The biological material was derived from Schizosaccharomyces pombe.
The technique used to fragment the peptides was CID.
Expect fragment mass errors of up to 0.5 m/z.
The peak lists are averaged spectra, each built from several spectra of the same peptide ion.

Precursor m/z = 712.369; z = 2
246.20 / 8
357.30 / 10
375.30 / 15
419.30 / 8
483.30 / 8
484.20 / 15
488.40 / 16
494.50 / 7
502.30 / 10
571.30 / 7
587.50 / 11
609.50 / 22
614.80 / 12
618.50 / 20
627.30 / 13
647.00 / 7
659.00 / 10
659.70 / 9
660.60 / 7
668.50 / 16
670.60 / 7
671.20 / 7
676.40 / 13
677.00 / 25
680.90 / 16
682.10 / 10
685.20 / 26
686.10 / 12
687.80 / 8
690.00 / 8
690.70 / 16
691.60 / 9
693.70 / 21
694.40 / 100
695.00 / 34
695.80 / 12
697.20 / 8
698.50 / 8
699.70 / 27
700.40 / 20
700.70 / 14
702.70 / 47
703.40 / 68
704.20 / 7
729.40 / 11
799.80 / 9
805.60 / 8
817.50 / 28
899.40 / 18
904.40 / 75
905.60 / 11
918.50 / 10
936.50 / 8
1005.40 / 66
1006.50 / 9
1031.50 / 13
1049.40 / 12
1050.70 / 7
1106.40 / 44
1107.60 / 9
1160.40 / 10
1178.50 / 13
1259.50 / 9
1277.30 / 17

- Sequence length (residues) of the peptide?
  13 residues long.

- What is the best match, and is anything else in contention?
  LGFTTSDDVIEVK - 99%

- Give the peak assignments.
  246.20	y2
375.30	y3
419.30	b4
488.40	y4
502.30	b5-H2O
587.50	y5
627.30	y11 2+
647.00	y12-H2O 2+
703.40	parent-H2O 2+
817.50	y7
904.40	y8
905.60	y8 isotope
918.50	b9-H2O
936.50	b9
1005.40	y9
1006.50	y9 isotope
1031.50	b10-H2O
1049.40	b10
1106.40	y10
1107.60	y10 isotope
1160.40	b11-H2O
1178.50	b11
1259.50	b12-H2O

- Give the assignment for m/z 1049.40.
  m/z 1049.40 is b10: the first 10 residues (LGFTTSDDVI), charge 1+.